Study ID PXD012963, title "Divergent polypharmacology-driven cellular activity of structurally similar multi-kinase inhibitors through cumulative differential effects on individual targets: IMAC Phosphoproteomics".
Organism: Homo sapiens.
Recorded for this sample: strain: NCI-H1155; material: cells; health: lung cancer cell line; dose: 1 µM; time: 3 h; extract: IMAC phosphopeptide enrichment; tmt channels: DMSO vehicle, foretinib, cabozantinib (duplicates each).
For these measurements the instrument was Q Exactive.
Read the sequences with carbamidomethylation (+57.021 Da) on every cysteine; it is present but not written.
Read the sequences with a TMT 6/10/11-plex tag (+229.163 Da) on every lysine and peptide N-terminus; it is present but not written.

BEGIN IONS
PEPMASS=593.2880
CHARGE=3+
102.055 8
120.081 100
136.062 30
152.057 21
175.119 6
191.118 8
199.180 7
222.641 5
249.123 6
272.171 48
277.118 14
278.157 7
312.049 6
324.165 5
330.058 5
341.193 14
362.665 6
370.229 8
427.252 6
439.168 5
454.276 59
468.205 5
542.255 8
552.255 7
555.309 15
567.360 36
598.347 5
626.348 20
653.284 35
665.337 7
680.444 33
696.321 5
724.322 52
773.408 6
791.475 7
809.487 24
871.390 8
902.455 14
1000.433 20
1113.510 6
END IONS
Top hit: AS(ph)GQAFELILS(ph)PR
Posterior probability: 0.99
Mods: phosphorylation on S2 and phosphorylation on S11; Formula: C70[13C]4H123N18[15N]O27P2; Explained intensity: 83%; Bond coverage: 10 of 12; Order not shown by the fragments: A1-S2, G3-Q4
Annotation: 120.081 is imm(F) | 454.276 is y4-H3PO4 | 724.322 is b5 | 272.171 is y2 | 567.360 is y5-H3PO4 | 653.284 is b4 | 680.444 is y6-H3PO4 | 809.487 is y7-H3PO4 | 626.348 is b5-H3PO4 | 1000.433 is b7 | 555.309 is b4-H3PO4 | 902.455 is b7-H3PO4 | 341.193 is y3-H3PO4 | 277.118 is int(FE) | 871.390 is b6 | 102.055 is imm(E) | 370.229 is b2-H3PO4 | 552.255 is y4 | 665.337 is y5 | 175.119 is y1 | 427.252 is b3-H3PO4 | 1113.510 is b8 | 773.408 is b6-H3PO4 | 249.123 is int(FE-CO) | 439.168 is y3 | 468.205 is b2 | 696.321 is a5 | 324.165 is y5-H2O(2+)